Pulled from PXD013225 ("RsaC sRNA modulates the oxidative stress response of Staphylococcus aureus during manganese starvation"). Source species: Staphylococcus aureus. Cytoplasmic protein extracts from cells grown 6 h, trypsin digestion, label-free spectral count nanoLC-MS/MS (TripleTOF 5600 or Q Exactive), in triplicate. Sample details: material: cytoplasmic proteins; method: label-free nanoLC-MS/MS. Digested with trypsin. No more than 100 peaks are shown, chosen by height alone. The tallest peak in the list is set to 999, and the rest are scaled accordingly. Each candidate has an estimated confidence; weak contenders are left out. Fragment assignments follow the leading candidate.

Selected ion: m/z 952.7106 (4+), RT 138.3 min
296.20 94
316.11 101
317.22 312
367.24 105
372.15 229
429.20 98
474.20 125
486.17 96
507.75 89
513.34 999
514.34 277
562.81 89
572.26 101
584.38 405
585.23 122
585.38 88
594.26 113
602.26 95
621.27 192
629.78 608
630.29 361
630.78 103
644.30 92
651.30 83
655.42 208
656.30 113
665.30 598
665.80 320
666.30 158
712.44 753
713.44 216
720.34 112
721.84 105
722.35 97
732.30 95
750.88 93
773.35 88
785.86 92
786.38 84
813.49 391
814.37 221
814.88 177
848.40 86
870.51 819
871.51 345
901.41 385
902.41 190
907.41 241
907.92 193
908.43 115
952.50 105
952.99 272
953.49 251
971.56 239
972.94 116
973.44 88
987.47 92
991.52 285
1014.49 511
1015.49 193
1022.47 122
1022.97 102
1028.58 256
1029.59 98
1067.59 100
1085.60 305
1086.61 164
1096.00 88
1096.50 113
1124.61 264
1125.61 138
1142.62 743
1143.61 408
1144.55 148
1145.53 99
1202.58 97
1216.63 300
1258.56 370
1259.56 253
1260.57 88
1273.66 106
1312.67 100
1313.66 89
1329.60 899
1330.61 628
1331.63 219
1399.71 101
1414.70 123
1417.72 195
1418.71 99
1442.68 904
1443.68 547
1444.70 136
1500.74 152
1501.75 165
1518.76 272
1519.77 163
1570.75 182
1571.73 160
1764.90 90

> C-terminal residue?
K, lysine.

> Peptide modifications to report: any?
No, none to report.

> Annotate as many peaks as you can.
317.22 = y3+ +VAK; 513.34 = y5+ +PV; 584.38 = y6+ +A; 655.42 = y7+ +A; 712.44 = y8+ +G; 813.49 = y9+ +T; 870.51 = y10+ +G; 971.56 = y11+ +T; 1028.58 = y12+ +G; 1085.60 = y13+ +G; 1142.62 = y14+ +G; 1273.66 = y15+ +M; 1417.72 = y17+ +SG; 1518.76 = y18+ +T; 1764.90 = y20+ +FV; 644.30 = b6+; 773.35 = b7+ +E; 901.41 = b8+ +Q; 1014.49 = b9+ +I; 507.75 = b9++; 572.26 = b10++ +E; 1258.56 = b11+ +D; 629.78 = b11++; 1329.60 = b12+ +A; 665.30 = b12++; 1442.68 = b13+ +I; 721.84 = b13++; 1570.75 = b14+ +Q; 785.86 = b14++; 814.37 = b15++ +G; 907.41 = b17++ +AD; 972.94 = b18++ +M; 1022.47 = b19++ +V; 1096.00 = b20++ +F; 1145.53 = b21++ +V; 1067.59 = y13-H2O+; 1124.61 = y14-H2O+; 562.81 = y14-H2O++; 1312.67 = y16-H2O+; 1313.66 = y16-NH3+; 1399.71 = y17-H2O+; 1500.74 = y18-H2O+; 1501.75 = y18-NH3+; 750.88 = y18-H2O++; 621.27 = b11-NH3++; 656.30 = b12-H2O++; 296.20 = PVV internal; 316.11 = EDA internal; 367.24 = APVV internal; 372.15 = QGAD internal; 429.20 = IEDA internal; 514.34 = y5+ 13C; 585.38 = y6+ 13C; 630.29 = b11++ 13C; 630.78 = b11++ 13C2; 665.80 = b12++ 13C; 666.30 = b12++ 13C2; 713.44 = y8+ 13C; 722.35 = b13++ 13C; 871.51 = y10+ 13C; 902.41 = b8+ 13C; 907.92 = b17++ 13C; 973.44 = b18++ 13C; 1015.49 = b9+ 13C; 1022.97 = b19++ 13C; 1029.59 = y12+ 13C; 1086.61 = y13+ 13C; 1096.50 = b20++ 13C; 1259.56 = b11+ 13C; 1260.57 = b11+ 13C2; 1330.61 = b12+ 13C; 1443.68 = b13+ 13C; 1444.70 = b13+ 13C2; 1519.77 = y18+ 13C

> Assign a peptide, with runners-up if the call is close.
AAEESREQIEDAIQGADMVFVTSGMGGGTGTGAAPVVAK - very high